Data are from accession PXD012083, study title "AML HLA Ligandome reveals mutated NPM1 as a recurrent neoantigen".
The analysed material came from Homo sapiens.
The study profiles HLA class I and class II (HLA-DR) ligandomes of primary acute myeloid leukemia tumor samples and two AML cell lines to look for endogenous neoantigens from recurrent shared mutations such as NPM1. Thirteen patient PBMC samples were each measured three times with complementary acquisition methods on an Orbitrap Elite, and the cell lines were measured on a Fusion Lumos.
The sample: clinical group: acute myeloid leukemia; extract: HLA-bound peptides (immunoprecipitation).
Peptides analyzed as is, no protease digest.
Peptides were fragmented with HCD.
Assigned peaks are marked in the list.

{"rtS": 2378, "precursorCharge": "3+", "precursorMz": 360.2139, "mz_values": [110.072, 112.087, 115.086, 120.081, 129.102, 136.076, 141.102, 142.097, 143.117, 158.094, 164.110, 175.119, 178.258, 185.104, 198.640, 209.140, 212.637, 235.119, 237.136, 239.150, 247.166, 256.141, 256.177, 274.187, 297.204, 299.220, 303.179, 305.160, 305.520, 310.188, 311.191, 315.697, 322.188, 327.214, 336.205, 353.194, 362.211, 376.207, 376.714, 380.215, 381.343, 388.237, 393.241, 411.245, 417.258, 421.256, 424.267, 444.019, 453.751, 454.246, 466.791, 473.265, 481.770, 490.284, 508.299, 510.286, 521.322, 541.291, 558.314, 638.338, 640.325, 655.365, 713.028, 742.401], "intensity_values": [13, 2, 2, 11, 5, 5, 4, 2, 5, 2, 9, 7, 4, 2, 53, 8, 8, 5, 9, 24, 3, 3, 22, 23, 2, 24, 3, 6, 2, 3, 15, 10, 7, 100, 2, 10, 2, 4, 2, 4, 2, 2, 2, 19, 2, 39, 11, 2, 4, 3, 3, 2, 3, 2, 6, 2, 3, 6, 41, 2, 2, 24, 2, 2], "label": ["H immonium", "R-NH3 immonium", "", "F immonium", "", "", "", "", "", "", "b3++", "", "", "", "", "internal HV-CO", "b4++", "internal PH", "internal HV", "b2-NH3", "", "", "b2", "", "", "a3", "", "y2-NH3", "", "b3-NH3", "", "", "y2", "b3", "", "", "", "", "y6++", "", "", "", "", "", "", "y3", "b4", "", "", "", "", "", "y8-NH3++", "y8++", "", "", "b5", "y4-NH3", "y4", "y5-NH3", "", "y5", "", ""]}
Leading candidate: VRAPPHVRF 99%
Chemical formula: C50H79N17O10
Error: +0.3 ppm
Protein's organism: Homo sapiens
Measured neutral mass: 1077.620 Da
Residues whose order the peaks leave open: R8-F9